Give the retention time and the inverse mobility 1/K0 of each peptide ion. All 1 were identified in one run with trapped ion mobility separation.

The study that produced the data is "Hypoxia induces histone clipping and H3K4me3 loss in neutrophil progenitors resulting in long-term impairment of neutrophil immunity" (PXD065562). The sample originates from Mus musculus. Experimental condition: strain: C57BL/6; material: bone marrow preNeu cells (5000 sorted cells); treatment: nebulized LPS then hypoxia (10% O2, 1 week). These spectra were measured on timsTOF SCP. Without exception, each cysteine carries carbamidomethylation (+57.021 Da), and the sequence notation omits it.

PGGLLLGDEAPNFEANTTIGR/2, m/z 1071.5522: 25.2 min, 1/K0 1.266